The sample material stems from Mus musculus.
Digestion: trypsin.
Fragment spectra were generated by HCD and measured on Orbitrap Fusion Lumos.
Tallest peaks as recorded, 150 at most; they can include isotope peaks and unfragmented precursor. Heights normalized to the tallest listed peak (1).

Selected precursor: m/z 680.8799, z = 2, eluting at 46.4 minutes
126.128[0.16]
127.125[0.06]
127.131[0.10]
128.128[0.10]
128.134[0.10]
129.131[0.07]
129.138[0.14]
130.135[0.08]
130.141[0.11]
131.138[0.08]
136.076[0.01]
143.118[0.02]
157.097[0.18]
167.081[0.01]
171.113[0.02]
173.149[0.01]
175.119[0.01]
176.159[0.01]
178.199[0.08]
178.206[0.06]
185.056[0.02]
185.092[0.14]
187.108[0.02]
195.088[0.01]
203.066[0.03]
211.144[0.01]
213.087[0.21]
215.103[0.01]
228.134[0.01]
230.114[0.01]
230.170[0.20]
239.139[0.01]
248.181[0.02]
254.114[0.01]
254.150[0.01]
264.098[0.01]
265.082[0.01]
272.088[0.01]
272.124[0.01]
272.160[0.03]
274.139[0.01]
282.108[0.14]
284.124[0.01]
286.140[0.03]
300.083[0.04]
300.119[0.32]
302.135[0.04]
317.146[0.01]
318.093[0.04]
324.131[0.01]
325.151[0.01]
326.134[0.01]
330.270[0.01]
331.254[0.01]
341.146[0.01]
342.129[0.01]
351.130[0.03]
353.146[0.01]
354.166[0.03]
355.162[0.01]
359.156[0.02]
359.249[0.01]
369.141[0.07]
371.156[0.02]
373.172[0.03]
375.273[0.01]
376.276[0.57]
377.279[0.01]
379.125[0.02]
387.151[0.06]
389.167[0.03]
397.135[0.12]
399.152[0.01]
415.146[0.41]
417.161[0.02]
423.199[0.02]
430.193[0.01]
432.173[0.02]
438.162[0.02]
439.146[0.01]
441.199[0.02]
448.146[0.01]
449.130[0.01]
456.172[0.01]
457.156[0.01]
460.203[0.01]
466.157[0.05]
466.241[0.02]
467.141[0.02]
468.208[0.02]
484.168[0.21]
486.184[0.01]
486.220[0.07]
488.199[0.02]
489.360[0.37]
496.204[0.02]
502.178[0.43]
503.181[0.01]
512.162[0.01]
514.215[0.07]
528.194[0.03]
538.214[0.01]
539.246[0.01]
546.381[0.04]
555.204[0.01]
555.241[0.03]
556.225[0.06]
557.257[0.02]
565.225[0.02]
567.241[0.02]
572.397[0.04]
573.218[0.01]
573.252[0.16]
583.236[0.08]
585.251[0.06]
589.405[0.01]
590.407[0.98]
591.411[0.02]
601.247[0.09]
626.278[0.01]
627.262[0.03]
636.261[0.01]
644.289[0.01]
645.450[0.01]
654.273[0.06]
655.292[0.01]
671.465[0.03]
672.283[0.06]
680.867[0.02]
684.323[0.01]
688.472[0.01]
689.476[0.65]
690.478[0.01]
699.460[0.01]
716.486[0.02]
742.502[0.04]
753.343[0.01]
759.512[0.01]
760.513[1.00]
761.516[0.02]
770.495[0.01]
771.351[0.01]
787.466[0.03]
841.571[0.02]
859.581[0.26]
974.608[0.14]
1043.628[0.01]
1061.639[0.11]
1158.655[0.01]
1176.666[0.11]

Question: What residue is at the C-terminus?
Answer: Residue: lysine (K).

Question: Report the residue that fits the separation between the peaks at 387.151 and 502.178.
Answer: Spacing 115.027 -> aspartate (D), residue mass 115.027.

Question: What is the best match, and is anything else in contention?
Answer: SPDSDVAVTLK(tmt)
Posterior probability: 99%
Other candidates: none in contention

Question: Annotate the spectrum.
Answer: 126.128: tag reporter; 127.125: tag reporter; 127.131: tag reporter; 128.128: tag reporter; 128.134: tag reporter; 129.131: tag reporter; 129.138: tag reporter; 130.135: tag reporter; 130.141: tag reporter; 131.138: tag reporter; 143.118: int(VA-CO); 157.097: a2; 167.081: b2-H2O; 171.113: int(VA); 185.056: int(DS-H2O); 185.092: b2; 187.108: int(DV-CO); 203.066: int(DS); 213.087: int(PD); 215.103: int(DV); 230.170: whole tag; 254.150: int(AVT-H2O); 272.124: a3; 272.160: int(AVT); 282.108: b3-H2O; 284.124: int(SDV-H2O); 286.140: int(DVA); 300.083: int(DSD-H2O); 300.119: b3; 302.135: int(SDV); 318.093: int(DSD); 359.156: a4; 359.249: y1-NH3; 369.141: b4-H2O; 373.172: int(SDVA); 376.276: y1; 377.279: y1 isotope; 387.151: b4; 415.146: int(PDSD); 417.161: int(DSDV); 484.168: b5-H2O; 489.360: y2; 502.178: b5; 503.181: b5 isotope; 514.215: int(PDSDV); 572.397: y3-H2O; 573.252: a6; 583.236: b6-H2O; 585.251: int(PDSDVA); 590.407: y3; 591.411: y3 isotope; 601.247: b6; 644.289: a7; 654.273: b7-H2O; 671.465: y4-H2O; 672.283: b7; 689.476: y4; 690.478: y4 isotope; 742.502: y5-H2O; 753.343: b8-H2O; 760.513: y5; 761.516: y5 isotope; 771.351: b8; 841.571: y6-H2O; 859.581: y6; 974.608: y7; 1043.628: y8-H2O; 1061.639: y8; 1158.655: y9-H2O; 1176.666: y9

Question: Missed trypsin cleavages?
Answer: Zero.

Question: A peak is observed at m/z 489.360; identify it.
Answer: m/z 489.360 = y2; the last 2 residues (LK), charge 1+.